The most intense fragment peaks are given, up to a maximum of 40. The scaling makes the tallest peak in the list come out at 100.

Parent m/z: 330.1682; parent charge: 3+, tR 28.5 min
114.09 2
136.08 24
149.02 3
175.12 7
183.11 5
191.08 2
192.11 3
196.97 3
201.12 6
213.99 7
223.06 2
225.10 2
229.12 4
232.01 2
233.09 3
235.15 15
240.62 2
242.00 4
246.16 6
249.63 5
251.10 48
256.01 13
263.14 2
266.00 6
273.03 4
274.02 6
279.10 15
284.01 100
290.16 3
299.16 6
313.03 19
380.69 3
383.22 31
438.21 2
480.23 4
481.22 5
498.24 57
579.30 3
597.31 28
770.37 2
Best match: LDYVN(deam)HAR (0.99)
Mods: deamidation on N5 | Formula: C43H65N13O14 | Calculated mass: 987.4774 Da | Error: +5.4 ppm | Protein match: Snurportin-1 (SNUPN, O95149) | Position in protein: 56-63 | Organism: Homo sapiens | Neutral mass: 987.483 Da | Order not fixed by the main ion series: none
Peak annotations:
114.09 2 n/a
136.08 24 immonium Y
149.02 3 n/a
175.12 7 y1
183.11 5 n/a
191.08 2 n/a
192.11 3 y3^2
196.97 3 n/a
201.12 6 a2
213.99 7 n/a
223.06 2 n/a
225.10 2 n/a
229.12 4 b2
232.01 2 n/a
233.09 3 n/a
235.15 15 internal YV-28
240.62 2 n/a
242.00 4 n/a
246.16 6 y2
249.63 5 y4^2
251.10 48 internal DY-28
256.01 13 n/a
263.14 2 internal YV
266.00 6 n/a
273.03 4 n/a
274.02 6 n/a
279.10 15 internal DY
284.01 100 n/a
290.16 3 n/a
299.16 6 y5^2
313.03 19 n/a
380.69 3 y6^2
383.22 31 y3
438.21 2 y7^2
480.23 4 y4-18
481.22 5 y4-17
498.24 57 y4
579.30 3 n/a
597.31 28 y5
770.37 2 n/a

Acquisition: Biological source: Homo sapiens. Proteins were digested with trypsin. Fragmentation = HCD.